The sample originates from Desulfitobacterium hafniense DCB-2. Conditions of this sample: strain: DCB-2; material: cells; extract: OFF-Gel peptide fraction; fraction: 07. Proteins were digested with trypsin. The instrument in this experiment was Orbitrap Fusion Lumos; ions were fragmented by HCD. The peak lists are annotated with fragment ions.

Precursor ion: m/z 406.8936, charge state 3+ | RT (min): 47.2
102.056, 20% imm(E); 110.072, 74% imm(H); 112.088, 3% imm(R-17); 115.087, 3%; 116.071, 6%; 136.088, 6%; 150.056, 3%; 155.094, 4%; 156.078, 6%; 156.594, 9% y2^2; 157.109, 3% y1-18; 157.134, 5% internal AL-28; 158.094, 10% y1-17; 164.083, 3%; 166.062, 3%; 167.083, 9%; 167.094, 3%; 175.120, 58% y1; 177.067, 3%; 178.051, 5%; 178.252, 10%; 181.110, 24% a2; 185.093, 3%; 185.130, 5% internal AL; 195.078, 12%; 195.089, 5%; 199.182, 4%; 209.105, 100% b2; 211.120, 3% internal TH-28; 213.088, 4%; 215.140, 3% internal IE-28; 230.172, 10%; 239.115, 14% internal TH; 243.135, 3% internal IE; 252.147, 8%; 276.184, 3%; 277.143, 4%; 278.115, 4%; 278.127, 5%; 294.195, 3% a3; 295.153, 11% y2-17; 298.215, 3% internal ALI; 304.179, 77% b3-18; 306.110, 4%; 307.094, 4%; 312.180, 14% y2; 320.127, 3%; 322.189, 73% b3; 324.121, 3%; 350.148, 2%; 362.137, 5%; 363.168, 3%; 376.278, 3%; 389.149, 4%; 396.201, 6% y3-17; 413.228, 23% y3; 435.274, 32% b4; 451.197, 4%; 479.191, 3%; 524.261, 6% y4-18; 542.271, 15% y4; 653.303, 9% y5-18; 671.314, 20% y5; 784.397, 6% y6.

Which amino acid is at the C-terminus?
R, that is, arginine.

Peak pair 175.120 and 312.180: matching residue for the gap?
Taking the difference yields 137.060, in agreement with histidine (H), residue mass 137.059.

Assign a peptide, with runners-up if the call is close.
HALIIEETHR, confident, 99%

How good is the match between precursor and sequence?
The calculated m/z is 406.8912, so the error is +6.0 ppm.